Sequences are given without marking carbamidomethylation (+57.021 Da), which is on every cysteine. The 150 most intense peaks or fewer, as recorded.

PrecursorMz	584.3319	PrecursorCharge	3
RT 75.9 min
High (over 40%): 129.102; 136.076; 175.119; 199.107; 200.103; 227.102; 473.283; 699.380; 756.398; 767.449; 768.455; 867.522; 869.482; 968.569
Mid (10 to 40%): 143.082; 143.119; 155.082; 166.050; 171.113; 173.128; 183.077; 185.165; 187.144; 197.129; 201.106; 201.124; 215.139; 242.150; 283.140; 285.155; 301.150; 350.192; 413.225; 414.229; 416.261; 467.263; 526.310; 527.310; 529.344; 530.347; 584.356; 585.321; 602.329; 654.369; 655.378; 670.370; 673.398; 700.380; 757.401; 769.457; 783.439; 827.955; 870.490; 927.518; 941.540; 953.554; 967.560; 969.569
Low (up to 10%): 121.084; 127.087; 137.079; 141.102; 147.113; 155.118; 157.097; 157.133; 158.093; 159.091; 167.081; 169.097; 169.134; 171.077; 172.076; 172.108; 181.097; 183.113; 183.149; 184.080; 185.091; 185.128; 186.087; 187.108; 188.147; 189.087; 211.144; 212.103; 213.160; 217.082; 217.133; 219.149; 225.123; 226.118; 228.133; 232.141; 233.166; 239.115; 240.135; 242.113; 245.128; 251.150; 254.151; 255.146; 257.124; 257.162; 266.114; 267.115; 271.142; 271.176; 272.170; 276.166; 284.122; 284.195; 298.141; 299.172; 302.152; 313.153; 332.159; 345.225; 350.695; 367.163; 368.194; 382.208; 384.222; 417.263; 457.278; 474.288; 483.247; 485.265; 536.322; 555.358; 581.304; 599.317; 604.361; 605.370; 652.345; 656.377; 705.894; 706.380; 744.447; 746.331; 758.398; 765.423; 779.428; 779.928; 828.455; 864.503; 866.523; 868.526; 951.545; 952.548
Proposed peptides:
1. AAGAGTAVALVIGPEGGLAR (0.99)
Intensity explained: 35%
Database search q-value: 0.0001
From protein: Ribosomal RNA small subunit methyltransferase E (MXAN_1133, Q1DD80)
Organism: Myxococcus xanthus
Precursor neutral mass: 1749.974 Da
Residues the ladder does not order: G5-V8, A9-L10, G17-A19
Interpreted peaks: 175.119 [y1+] | 416.261 [y4+] | 473.283 [y5+] | 602.329 [y6+] | 699.380 [y7+] | 350.192 [y7++] | 756.398 [y8+] | 869.482 [y9+] | 143.082 [b2+] | 200.103 [b3+] | 271.142 [b4+] | 599.317 [b8+] | 783.439 [b10+] | 158.093 [y1-NH3+] | 767.449 [y17-H2O++] | 581.304 [b8-H2O+] | 652.345 [b9-H2O+] | 765.423 [b10-H2O+] | 864.503 [b11-H2O+] | 172.108 [a3+] | 186.087 [int. GAG] | 228.133 [int. GGL] | 242.150 [int. AVA] | 257.124 [int. AGAG] | 266.114 [int. GPE-H2O] | 284.122 [int. GPE] | 284.195 [int. VAL] | 299.172 [int. GGLA] | 301.150 [int. AGTA] | 201.106 [b3+ isotope] | 302.152 [int. AGTA isotope] | 350.695 [y7++ isotope] | 417.263 [y4+ isotope] | 474.288 [y5+ isotope] | 700.380 [y7+ isotope] | 757.401 [y8+ isotope] | 758.398 [y8+ 2nd isotope] | 870.490 [y9+ isotope]

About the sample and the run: Sample origin: Myxococcus xanthus DK 1622. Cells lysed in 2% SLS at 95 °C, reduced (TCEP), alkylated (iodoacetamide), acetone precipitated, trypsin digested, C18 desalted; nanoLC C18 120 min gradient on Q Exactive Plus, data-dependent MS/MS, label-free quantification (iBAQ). Experimental condition: strain: DK1622 derivative. Cleaved with trypsin.